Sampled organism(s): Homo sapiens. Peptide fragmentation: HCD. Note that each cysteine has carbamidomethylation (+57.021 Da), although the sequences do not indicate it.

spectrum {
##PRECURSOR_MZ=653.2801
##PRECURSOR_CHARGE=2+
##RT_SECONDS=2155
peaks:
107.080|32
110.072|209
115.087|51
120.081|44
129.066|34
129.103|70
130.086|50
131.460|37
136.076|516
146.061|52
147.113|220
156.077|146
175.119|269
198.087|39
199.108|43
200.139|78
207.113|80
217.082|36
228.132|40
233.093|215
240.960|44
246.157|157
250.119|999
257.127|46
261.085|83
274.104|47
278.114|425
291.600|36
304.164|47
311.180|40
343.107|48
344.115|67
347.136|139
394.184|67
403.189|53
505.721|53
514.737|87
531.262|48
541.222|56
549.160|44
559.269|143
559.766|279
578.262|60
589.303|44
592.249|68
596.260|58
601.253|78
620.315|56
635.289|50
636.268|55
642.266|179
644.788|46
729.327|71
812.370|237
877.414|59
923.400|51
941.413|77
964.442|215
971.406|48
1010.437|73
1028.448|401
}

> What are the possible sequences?
1. NYSEGLTM(ox)HTH, very strong

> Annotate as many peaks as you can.
110.072 = Imm-H | 136.076 = Imm-Y | 156.077 = y1 | 217.082 = int SE | 250.119 = a2 | 257.127 = y2 | 261.085 = b2-NH3 | 274.104 = int SEG | 278.114 = b2 | 347.136 = b3-H2O | 394.184 = y3 | 505.721 = y9-H2O(2+) | 514.737 = y9(2+) | 541.222 = y4 | 596.260 = y10(2+) | 642.266 = y5 | 812.370 = y7 | 877.414 = y8-CH4SO | 923.400 = y8-H2O | 941.413 = y8 | 1010.437 = y9-H2O | 1028.448 = y9